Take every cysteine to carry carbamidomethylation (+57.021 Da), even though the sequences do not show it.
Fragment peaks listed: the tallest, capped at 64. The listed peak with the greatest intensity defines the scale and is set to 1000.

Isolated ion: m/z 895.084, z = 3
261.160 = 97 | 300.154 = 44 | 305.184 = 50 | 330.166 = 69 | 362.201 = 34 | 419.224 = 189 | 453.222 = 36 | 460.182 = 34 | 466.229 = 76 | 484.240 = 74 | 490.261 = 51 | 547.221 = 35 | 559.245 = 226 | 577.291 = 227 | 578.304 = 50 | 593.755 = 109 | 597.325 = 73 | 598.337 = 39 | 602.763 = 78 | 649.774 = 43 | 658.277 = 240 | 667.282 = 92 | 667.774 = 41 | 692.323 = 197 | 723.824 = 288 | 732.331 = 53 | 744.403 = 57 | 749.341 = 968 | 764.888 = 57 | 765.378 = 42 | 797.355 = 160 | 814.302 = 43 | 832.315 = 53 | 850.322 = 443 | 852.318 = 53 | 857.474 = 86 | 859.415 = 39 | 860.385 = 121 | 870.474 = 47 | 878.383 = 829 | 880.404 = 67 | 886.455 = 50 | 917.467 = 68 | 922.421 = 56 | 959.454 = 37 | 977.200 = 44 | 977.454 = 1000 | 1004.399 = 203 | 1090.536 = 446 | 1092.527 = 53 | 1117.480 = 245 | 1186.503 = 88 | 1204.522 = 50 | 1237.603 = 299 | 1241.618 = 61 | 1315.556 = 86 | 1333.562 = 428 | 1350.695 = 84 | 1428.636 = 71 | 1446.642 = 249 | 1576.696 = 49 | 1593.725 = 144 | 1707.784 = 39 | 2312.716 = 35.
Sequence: LADCSSTDPGLSELFIVEGDSAGGSAK
Confidence in the match: high, 99%
Modifications: only the fixed ones
Chemical formula: C112H179N29O45S
Explained intensity: 75%
Backbone bonds with an ion: 19 of 26
From protein: DNA topoisomerase (ATP-hydrolyzing) (MXAN_2483, Q1D9H0)
Protein positions: 415-441
Taxon: Myxococcus xanthus
Precursor neutral mass: 2682.230 Da
Peak identities: 305.18: y3, 362.20: y4, 419.22: y5, 490.26: y6, 577.29: y7, 692.32: y8, 749.34: y9, 878.38: y10, 977.45: y11, 1090.54: y12, 1237.60: y13, 1350.70: y14, 917.47: y19(2+), 300.15: b3, 460.18: b4, 547.22: b5, 850.32: b8, 1004.40: b10, 1117.48: b11, 1204.52: b12, 1333.56: b13, 1446.64: b14, 1593.73: b15, 860.39: y10-18, 959.45: y11-18, 832.32: b8-18, 1186.50: b12-18, 1315.56: b13-18, 1428.64: b14-18, 261.16: internal-LF, 330.17: internal-LSE, 484.24: internal-PGLSE, 597.33: internal-PGLSEL

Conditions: The sample was taken from Myxococcus xanthus DK 1622. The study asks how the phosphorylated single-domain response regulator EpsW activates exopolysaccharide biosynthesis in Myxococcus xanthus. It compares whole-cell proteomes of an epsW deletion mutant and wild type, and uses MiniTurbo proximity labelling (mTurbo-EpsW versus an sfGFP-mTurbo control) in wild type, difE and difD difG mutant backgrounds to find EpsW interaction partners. Conditions of this sample: strain: DK1622 background; material: cells. Proteins were digested with trypsin. Acquired on Orbitrap Exploris 480 with HCD.